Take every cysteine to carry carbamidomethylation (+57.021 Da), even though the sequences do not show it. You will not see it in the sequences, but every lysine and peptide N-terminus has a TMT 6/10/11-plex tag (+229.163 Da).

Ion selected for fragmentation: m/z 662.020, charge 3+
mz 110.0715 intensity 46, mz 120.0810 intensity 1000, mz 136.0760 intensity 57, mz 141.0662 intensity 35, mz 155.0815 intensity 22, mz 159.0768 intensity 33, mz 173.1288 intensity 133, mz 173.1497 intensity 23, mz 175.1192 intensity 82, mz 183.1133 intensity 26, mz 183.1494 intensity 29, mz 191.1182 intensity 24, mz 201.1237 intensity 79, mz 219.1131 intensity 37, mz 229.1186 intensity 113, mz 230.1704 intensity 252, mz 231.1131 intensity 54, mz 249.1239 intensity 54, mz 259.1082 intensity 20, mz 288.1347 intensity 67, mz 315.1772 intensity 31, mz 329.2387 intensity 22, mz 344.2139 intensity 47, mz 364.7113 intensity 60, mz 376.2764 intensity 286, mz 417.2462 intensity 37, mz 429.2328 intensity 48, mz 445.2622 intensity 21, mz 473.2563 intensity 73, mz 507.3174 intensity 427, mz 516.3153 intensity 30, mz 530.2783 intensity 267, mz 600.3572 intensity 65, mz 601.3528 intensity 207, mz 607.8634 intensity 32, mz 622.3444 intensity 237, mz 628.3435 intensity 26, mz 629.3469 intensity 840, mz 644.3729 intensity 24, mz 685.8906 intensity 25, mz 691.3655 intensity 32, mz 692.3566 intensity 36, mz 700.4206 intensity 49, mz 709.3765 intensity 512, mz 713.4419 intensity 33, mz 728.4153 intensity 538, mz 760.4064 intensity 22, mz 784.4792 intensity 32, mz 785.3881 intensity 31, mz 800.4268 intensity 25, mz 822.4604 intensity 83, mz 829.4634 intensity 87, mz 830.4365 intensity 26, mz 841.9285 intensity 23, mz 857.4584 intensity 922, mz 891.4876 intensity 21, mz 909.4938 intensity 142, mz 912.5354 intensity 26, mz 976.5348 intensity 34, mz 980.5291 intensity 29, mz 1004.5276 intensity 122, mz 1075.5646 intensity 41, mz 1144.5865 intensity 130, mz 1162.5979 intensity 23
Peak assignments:
ion	m/z
y1+ +K	376.2764
y2+ +M	507.3174
y3+ +D	622.3444
y4+ +S	709.3765
y5+ +L	822.4604
y6+ +S	909.4938
y7+ +A	980.5291
b1+ +N	344.2139
b2+ +E	473.2563
b3+ +G	530.2783
b4+ +V	629.3469
b5+ +V	728.4153
b6+ +E	857.4584
b7+ +F	1004.5276
b8+ +A	1075.5646
b9+ +S	1162.5979
y4-H2O+	691.3655
y4-NH3+	692.3566
y6-H2O+	891.4876
b9-H2O+	1144.5865
a2+	445.2622
a4+	601.3528
a5+	700.4206
a6+	829.4634
a7+	976.5348
AS-H2O internal	141.0662
AS internal	159.0768
SL-CO internal	173.1288
SL-H2O internal	183.1133
FA-CO internal	191.1182
SL internal	201.1237
FA internal	219.1131
VE internal	229.1186
imm(F)	120.0810
tag ion	230.1704
Match: NEGVVEFASLSDMK - 99%
Mods: only the fixed ones
Calculated mass: 1983.0389 Da
Cleavages seen: 13 of 13
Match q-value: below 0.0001
From protein: Serine-arginine protein 55 (B52, P26686)
Protein positions: 157-170
Organism: Drosophila melanogaster
Residues whose order the peaks leave open: none

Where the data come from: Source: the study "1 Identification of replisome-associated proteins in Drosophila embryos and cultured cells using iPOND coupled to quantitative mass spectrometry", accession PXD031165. The sample was prepared from Drosophila melanogaster. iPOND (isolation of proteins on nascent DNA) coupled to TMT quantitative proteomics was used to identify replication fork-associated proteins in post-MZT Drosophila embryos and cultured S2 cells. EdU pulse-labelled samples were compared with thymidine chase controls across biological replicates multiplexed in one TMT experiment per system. Sample conditions: extract: iPOND streptavidin pull-down of EdU-labelled nascent chromatin; multiplexed conditions: EdU pulse and thymidine chase replicates. Digest: trypsin. The peptide ions were fragmented by HCD.